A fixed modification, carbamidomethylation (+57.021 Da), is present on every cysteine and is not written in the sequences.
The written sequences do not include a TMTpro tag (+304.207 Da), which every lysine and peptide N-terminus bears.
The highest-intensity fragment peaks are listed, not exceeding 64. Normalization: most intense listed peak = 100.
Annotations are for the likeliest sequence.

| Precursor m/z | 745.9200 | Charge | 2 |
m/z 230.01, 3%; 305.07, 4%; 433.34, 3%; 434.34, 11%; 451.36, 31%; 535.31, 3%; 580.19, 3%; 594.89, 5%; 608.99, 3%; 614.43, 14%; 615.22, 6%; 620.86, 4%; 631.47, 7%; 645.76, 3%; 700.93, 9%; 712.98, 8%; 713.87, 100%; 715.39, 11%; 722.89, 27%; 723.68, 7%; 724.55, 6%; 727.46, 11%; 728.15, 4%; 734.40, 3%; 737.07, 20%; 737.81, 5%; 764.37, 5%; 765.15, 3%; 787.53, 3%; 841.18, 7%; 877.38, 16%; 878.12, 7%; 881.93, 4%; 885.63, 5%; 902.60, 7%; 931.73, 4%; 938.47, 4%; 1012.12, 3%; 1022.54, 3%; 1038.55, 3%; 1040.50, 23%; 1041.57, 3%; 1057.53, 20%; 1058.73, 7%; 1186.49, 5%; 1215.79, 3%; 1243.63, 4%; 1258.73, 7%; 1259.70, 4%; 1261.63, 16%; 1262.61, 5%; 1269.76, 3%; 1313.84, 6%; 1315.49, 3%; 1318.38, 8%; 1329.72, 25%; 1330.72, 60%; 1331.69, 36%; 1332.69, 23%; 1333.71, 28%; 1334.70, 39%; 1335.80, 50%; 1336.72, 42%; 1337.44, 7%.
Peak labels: y1-H2O = 433.34, b1 = 434.34, y1 = 451.36, b2 = 535.31, y2 = 614.43, y3 = 727.46, p-H2O++ = 737.07, b4 = 764.37, b5 = 877.38, y5-H2O = 938.47, b6-H2O = 1022.54, b6 = 1040.50, b6 iso1 = 1041.57, y6 = 1057.53
Best match: ETS[+27.9949]NLYK, 85%
PTMs: formylation on S3
Precursor mass error: -1.3 ppm
Matched intensity: 21%
Backbone bonds with an ion: 5 of 6
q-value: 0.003
Taxon: Mus musculus
Measured neutral mass: 1489.825 Da
Residues the ladder does not order: S3-N4

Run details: Sampled organism(s): Mus musculus. The sample: material: liver; mixed channels: liver from 8 mouse strains (129S1/SvImJ, A/J, C57BL/6J, CAST/EiJ, NOD/ShiLtJ, NZO/HlLtJ, PWK/PhJ, WSB/EiJ). The proteins underwent trypsin digestion. Acquisition: CID on Orbitrap Eclipse. Fragments were measured at unit resolution, so match them within 0.5 m/z.